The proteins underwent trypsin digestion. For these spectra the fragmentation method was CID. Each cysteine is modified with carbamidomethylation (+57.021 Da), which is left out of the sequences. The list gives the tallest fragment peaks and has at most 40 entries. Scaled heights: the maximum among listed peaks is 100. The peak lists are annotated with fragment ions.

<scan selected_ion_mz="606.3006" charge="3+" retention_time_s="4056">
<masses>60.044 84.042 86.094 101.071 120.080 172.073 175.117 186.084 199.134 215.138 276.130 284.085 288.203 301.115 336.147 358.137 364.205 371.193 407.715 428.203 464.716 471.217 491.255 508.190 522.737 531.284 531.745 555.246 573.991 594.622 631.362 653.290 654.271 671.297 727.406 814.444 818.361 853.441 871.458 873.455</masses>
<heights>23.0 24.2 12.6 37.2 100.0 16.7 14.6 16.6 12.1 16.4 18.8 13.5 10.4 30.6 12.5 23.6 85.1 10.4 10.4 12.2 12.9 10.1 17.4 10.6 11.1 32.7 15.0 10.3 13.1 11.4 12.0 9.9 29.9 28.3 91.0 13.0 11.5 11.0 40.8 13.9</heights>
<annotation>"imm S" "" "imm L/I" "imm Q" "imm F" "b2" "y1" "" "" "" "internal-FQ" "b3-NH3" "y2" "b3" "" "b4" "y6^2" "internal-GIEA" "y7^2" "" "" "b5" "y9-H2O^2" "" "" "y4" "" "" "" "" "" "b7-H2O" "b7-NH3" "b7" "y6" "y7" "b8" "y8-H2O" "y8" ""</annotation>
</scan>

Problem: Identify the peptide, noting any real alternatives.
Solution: NGEGIEAFQGSPVENLR, probability 99%

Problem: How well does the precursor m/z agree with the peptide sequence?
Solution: The calculated m/z equals 606.2990; accordingly, the error equals +2.7 ppm.

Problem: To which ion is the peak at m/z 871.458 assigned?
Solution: The signal at m/z 871.458 corresponds to y8, namely the last 8 residues (GSPVENLR), charge 1+.

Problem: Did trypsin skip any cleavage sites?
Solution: The peptide contains none.

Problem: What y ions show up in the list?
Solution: y1, y2, y4, y6, y7 and y8.